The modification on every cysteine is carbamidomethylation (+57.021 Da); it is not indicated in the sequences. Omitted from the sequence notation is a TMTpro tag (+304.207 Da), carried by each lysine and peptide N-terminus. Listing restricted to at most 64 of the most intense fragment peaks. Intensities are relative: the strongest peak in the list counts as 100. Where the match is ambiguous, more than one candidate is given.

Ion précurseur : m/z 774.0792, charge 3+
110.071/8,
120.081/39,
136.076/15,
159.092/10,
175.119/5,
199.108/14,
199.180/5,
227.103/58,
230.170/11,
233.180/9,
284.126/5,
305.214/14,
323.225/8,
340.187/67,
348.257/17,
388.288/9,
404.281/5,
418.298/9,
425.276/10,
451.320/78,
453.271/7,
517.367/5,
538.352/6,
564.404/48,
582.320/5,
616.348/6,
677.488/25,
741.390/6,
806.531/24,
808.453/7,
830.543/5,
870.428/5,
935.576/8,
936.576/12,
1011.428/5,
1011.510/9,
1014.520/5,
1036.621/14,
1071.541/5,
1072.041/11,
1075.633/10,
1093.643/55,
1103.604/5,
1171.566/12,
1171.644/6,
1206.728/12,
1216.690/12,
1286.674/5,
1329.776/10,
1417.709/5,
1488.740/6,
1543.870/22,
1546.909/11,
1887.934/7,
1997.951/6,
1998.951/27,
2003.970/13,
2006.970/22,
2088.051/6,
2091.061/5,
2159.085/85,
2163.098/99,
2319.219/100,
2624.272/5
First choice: GASQSLWDVFAFSFK + a sodium ion in place of a proton (+21.982 Da) (site open)
Est. probability: 25%
Peak assignments: imm. F (120.081), imm. W (159.092), whole tag (305.214), y(1) (451.320), b(8) (1171.566), y(8) (1286.674), b(10) (1417.709), b(11) (1488.740), y(13) (1887.934)

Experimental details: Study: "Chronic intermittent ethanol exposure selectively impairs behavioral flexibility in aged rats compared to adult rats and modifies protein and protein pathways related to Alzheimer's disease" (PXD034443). This one is from Rattus norvegicus. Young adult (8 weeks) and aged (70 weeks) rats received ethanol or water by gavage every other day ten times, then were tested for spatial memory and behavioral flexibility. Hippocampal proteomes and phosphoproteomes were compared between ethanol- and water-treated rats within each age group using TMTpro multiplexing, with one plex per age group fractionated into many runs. Conditions of this sample: material: hippocampus; time: aged (70 weeks old at start); tmt mix: ethanol gavage and water gavage rats; fraction: 23. For digestion, trypsin was used. Source instrument: Q Exactive HF.